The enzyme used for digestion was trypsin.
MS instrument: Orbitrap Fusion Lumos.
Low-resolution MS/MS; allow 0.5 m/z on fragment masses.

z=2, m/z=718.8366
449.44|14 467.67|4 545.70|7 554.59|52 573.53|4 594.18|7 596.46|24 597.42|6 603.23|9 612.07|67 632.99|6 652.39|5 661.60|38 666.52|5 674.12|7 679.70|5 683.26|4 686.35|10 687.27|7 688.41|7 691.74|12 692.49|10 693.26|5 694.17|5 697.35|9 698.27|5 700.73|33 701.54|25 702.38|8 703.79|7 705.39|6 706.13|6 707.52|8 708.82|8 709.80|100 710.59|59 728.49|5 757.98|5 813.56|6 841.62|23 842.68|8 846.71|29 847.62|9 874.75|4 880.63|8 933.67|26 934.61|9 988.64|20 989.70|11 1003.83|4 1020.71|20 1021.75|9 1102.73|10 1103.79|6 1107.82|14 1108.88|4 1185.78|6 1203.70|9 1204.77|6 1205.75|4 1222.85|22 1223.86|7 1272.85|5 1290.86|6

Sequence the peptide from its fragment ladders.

The precursor sits at m/z 718.8366 with charge 2+, so the neutral mass is 1435.659 Da.

Start at 19.018 (water plus a proton) and follow the y series from the C-terminus:
y(n) 449.44: +430.42 = a gap of unknown composition
y(n) 596.46: +147.02 = F
y(n) 846.71: +250.25 = possibly C + F, or C + M(+15.99), or H + L/I, or S + Y (order not shown)
y(n) 933.67: +86.96 = S
y(n) 1020.71: +87.04 = S
y(n) 1107.82: +87.11 = S
y(n) 1222.85: +115.03 = D
MH+ minus the last y ion: 213.82 = possibly D + V, or L/I + T (order not shown)

b ladder (N-terminus first), start = proton (1.007):
b(n) 728.49: +727.48 = a gap of unknown composition
b(n) 841.62: +113.13 = L/I
b(n) 988.64: +147.02 = F
b(n) 1102.73: +114.09 = N
b(n) 1203.70: +100.97 = T
b(n) 1290.86: +87.16 = S
Last b ion to whole peptide (MH+, less water): 127.80 = K/Q

Between the cleavages of b 728.49 and y 846.71, by the precursor mass: 137.53 = H

What the steps support is <213.82>DSSSHLFNTS(K/Q); they leave the rest open. Any L could be I.

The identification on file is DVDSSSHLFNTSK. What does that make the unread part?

DV accounts for the 213.82 gap (calc. 214.095).
The peptide's calculated mass is 1435.658 Da.

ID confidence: 0.99
Fragment ions: y4 449.44, y5 +F 596.46, y7 +HL 846.71, y8 +S 933.67, y9 +S 1020.71, y10 +S 1107.82, y10(2+) 554.59, y11 +D 1222.85, y11(2+) 612.07, y12(2+) +V 661.60, b7 728.49, b8 +L 841.62, b9 +F 988.64, b10 +N 1102.73, b11 +T 1203.70, b12 +S 1290.86, b6-H2O 573.53, b11-H2O 1185.78, b12-H2O 1272.85, a8 813.56, precursor-H2O(2+) 709.80, y5 iso1 597.42, b8 iso1 842.68, y7 iso1 847.62, y8 iso1 934.61, b9 iso1 989.70, y9 iso1 1021.75, b10 iso1 1103.79, y10 iso1 1108.88, y11 iso1 1223.86